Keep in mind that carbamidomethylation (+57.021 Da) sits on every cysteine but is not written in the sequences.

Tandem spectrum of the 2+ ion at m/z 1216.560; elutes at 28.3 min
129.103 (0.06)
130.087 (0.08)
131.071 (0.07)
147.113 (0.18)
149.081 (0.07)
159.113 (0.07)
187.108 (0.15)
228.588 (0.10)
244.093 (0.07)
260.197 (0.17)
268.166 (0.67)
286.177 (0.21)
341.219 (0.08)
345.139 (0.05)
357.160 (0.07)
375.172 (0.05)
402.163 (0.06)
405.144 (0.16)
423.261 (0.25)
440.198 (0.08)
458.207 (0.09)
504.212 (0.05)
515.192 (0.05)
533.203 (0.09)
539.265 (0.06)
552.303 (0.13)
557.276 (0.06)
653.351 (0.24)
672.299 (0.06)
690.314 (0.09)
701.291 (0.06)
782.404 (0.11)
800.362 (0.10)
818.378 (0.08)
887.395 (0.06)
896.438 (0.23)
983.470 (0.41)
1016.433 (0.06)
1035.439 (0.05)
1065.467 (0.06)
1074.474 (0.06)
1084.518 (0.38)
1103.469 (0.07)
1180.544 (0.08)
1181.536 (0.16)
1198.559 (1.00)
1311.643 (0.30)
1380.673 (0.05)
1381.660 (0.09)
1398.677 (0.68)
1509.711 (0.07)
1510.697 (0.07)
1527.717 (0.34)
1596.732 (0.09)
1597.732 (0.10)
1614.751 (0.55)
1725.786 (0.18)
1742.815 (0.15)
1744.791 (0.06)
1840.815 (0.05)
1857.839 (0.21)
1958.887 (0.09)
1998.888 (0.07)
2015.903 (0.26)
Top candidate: VSVMGTDQSESINTSNETEYLK, almost certain, 99%
Formula: C100H162N26O42S; Calculated mass: 2431.1061 Da; Share of listed intensity explained: 89%; Cleavages seen: 19 of 21; Protein's organism: Homo sapiens; Observed mass: 2431.105 Da
Peak labels:
129.103 (0.06) (y1-H2O)
130.087 (0.08) (y1-NH3)
131.071 (0.07) (unassigned)
147.113 (0.18) (y1)
149.081 (0.07) (unassigned)
159.113 (0.07) (a2)
187.108 (0.15) (b2)
228.588 (0.10) (unassigned)
244.093 (0.07) (int. DQ)
260.197 (0.17) (y2)
268.166 (0.67) (b3-H2O)
286.177 (0.21) (b3)
341.219 (0.08) (unassigned)
345.139 (0.05) (int. TDQ)
357.160 (0.07) (unassigned)
375.172 (0.05) (int. SVMG)
402.163 (0.06) (int. GTDQ)
405.144 (0.16) (int. MGTD)
423.261 (0.25) (y3)
440.198 (0.08) (unassigned)
458.207 (0.09) (unassigned)
504.212 (0.05) (unassigned)
515.192 (0.05) (unassigned)
533.203 (0.09) (unassigned)
539.265 (0.06) (unassigned)
552.303 (0.13) (y4)
557.276 (0.06) (b6-H2O)
653.351 (0.24) (y5)
672.299 (0.06) (b7-H2O)
690.314 (0.09) (b7)
701.291 (0.06) (unassigned)
782.404 (0.11) (unassigned)
800.362 (0.10) (b8-H2O)
818.378 (0.08) (b8)
887.395 (0.06) (b9-H2O)
896.438 (0.23) (y7)
983.470 (0.41) (y8)
1016.433 (0.06) (b10-H2O)
1035.439 (0.05) (unassigned)
1065.467 (0.06) (y19-NH3²⁺)
1074.474 (0.06) (unassigned)
1084.518 (0.38) (y9)
1103.469 (0.07) (b11-H2O)
1180.544 (0.08) (y10-H2O)
1181.536 (0.16) (y10-NH3)
1198.559 (1.00) (y10)
1311.643 (0.30) (y11)
1380.673 (0.05) (y12-H2O)
1381.660 (0.09) (y12-NH3)
1398.677 (0.68) (y12)
1509.711 (0.07) (y13-H2O)
1510.697 (0.07) (y13-NH3)
1527.717 (0.34) (y13)
1596.732 (0.09) (y14-H2O)
1597.732 (0.10) (y14-NH3)
1614.751 (0.55) (y14)
1725.786 (0.18) (y15-NH3)
1742.815 (0.15) (y15)
1744.791 (0.06) (unassigned)
1840.815 (0.05) (y16-NH3)
1857.839 (0.21) (y16)
1958.887 (0.09) (y17)
1998.888 (0.07) (y18-NH3)
2015.903 (0.26) (y18)

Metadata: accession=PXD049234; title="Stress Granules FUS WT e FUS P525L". Sample source (organism): Homo sapiens. Digestion of the proteins employed trypsin. The instrument in this experiment was Orbitrap Exploris 480; ions were fragmented by HCD.